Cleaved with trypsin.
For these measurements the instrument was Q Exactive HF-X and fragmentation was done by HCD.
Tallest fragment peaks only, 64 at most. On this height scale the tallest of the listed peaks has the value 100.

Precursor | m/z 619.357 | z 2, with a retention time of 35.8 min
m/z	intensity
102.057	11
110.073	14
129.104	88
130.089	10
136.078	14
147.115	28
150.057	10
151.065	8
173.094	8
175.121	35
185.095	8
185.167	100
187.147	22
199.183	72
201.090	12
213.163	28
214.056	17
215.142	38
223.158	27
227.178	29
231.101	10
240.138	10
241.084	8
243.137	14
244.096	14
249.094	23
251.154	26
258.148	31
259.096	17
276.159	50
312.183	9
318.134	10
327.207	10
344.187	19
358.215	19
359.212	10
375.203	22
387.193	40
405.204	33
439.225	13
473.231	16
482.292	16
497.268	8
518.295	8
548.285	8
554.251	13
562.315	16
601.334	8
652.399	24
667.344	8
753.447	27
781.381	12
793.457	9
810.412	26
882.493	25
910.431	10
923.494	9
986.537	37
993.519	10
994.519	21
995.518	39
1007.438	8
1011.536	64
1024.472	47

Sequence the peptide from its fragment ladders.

Precursor neutral mass is 1236.699 Da (m/z 619.357, charge state 2+).

In the y series, reading runs from the C-terminus and begins at water plus a proton (19.018):
y1 175.121: +156.103 = R
y2 312.183: +137.062 = H
y4 482.292: +170.109 = a gap, perhaps A + V, or G + L/I
y6 652.399: +170.107 = a gap, perhaps A + V, or G + L/I
y7 753.447: +101.048 = T
y8 882.493: +129.046 = E
y9 1011.536: +129.043 = E
Spacing between the final y ion and MH+: 226.17 = possibly L/I + L/I

These steps get as far as [gap 226.17]EET[gap 170.107][gap 170.109]HR, leaving the gaps open.

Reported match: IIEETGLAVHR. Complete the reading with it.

II accounts for the 226.17 gap (calc. 226.168).
GL accounts for the 170.107 gap (calc. 170.106).
AV accounts for the 170.109 gap (calc. 170.106).
Peptide mass: 1236.683 Da (calculated).

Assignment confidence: firm, 99%
Peak assignments: Imm-E 102.057, Imm-H 110.073, y1 175.121, a2 199.183, b2 227.178, y2 312.183, internal IEET 473.231, y4 482.292, y9-H2O++ 497.268, y6 652.399, y7 753.447, y8 882.493, y9-H2O 993.519, y9-NH3 994.519, y9 1011.536